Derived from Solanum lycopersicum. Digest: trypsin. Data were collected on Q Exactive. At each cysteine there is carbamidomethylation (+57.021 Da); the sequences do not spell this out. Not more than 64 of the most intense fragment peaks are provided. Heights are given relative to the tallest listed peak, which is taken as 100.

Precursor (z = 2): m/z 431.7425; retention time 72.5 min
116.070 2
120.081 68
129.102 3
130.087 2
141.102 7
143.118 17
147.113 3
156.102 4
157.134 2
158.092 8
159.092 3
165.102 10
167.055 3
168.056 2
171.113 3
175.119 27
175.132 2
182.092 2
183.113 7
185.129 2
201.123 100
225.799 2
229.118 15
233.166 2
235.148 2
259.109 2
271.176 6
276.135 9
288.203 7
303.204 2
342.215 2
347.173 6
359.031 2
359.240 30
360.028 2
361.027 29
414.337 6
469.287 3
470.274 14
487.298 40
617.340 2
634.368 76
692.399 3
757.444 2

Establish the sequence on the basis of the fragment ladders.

The precursor at m/z 431.7425 with charge 2+ has a neutral mass of 861.470 Da.

y fragments, read from the C-terminus, starting with one water and one proton (19.018):
y1 175.119: +156.101 = R
y2 288.203: +113.084 = L/I
y3 359.240: +71.037 = A
y4 487.298: +128.058 = Q
y5 634.368: +147.070 = F
Remaining mass between the last y ion and MH+: 228.11 = tentatively D + L/I, or E + V, or M + P, order unknown

What the steps support is <228.11>FQALR; they leave the rest open. L is written for L/I.

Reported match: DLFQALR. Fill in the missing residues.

DL weighs 228.111, for the gap of 228.11.
The peptide's calculated mass is 861.471 Da.

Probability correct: 0.99
Assignments: 120.08 (F immonium), 157.13 (internal AL-28), 158.09 (y1-17), 175.12 (y1), 185.13 (internal AL), 201.12 (a2), 229.12 (b2), 271.18 (y2-17), 276.14 (internal FQ), 288.20 (y2), 342.22 (y3-17), 347.17 (internal FQA), 359.24 (y3), 469.29 (y4-18), 470.27 (y4-17), 487.30 (y4), 617.34 (y5-17), 634.37 (y5)